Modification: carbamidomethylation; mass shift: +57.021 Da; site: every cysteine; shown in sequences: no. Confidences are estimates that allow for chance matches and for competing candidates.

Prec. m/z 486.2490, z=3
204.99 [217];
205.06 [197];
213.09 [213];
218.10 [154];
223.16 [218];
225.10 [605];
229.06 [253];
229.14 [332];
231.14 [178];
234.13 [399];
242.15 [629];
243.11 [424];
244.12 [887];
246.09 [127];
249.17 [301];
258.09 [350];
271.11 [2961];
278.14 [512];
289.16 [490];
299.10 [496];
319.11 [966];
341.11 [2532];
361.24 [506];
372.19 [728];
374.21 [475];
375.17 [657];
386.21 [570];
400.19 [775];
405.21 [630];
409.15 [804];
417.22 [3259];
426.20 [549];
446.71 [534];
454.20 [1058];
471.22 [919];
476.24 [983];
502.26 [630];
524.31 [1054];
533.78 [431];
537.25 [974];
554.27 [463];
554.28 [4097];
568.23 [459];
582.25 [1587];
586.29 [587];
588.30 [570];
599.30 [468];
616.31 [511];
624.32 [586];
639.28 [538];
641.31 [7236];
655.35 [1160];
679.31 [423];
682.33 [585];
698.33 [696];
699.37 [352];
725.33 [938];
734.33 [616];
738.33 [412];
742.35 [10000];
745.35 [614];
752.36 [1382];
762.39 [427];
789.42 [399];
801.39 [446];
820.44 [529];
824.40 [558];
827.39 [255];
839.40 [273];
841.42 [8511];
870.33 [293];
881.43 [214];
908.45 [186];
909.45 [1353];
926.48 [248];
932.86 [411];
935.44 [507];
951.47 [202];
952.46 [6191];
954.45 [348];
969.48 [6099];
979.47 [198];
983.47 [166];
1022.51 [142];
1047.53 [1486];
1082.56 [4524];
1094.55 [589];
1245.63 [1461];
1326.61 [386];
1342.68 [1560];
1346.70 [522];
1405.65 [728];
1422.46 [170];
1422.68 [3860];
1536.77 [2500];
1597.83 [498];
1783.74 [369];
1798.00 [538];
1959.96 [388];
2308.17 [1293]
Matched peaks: y2 +NR 289.16 | y3 +Q 417.22 | y4 +H 554.28 | y5 +S 641.31 | y6 +T 742.35 | y7 +V 841.42 | y8 +Q 969.48 | y9 +I 1082.56 | y10 +Y 1245.63 | y11 +P 1342.68 | b3 +NPY 375.17 | b5 +IQ 616.31 | y3-NH3 400.19 | y4-NH3 537.25 | y6-NH3 725.33 | y7-NH3 824.40 | y8-H2O 951.47 | y8-NH3 952.46 | y8-H2O²⁺ 476.24 | b4-NH3 471.22 | int. SH 225.10 | int. IQ 242.15 | int. PYI 374.21 | int. YIQ 405.21 | int. TSHQ 454.20 | int. PYIQ 502.26
Sequence: NPYIQVTSHQNR
Probability: 0.99
Close rivals: none close
Molecular formula: C62H97N21O20; Calculated monoisotopic mass: 1455.7219 Da; Bond coverage: 10 of 11; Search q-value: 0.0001; Taxon: Mus musculus; Measured neutral mass: 1455.725 Da; Peptide ends: one end was not made by the enzyme; Residues whose order the peaks leave open: N11-R12

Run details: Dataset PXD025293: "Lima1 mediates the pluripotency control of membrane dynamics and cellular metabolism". The sample derives from Mus musculus. Sample details: treatment: proximity-dependent biotinylation of Lima1 interactors; extract: anti-biotin antibody enrichment of biotinylated peptides. Proteolysis: trypsin. Tandem mass spectra were obtained on timsTOF Pro. The software merged each recognised isotope cluster into one peak at charge 1.